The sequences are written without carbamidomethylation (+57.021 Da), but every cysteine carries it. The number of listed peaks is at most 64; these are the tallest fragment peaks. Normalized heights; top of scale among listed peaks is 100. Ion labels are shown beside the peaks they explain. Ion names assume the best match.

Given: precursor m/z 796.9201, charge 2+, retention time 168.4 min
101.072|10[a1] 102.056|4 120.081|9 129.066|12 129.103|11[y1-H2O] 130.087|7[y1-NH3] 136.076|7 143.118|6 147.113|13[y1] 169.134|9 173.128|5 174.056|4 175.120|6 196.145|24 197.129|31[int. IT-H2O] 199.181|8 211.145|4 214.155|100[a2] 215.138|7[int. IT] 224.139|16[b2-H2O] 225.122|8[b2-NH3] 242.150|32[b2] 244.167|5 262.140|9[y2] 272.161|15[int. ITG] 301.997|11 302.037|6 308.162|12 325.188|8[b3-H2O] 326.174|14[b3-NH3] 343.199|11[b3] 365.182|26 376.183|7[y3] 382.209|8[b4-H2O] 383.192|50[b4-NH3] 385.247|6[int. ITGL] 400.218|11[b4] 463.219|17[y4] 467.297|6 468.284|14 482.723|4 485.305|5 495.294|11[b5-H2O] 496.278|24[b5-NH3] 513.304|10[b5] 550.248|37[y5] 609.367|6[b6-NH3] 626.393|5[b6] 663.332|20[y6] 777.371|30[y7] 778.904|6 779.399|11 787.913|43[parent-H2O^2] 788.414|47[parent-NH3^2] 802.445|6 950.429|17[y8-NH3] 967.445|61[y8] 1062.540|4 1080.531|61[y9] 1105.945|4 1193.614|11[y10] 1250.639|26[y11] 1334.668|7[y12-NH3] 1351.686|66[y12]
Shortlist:
1) QITGLLW[+3.9949]NLSSNDK [fairly confident, 90%]
Calculated monoisotopic mass: 1591.8206 Da | Error: +3.2 ppm | Intensity explained: 80% | Bonds covered: 12 of 13 | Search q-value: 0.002 | Protein: Isoform 1 of Plakophilin-2 (PKP2, Q99959-2) | Protein positions: 457-470 | Order not shown by the fragments: Q1-I2

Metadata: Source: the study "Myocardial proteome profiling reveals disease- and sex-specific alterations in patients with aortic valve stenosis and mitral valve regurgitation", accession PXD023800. Sample from Homo sapiens. Recorded for this sample: run type: pooled QC; method: Q Exactive HF-X, label-free data-dependent acquisition, unfractionated. Proteolysis was carried out with trypsin. Ions fragmented via HCD.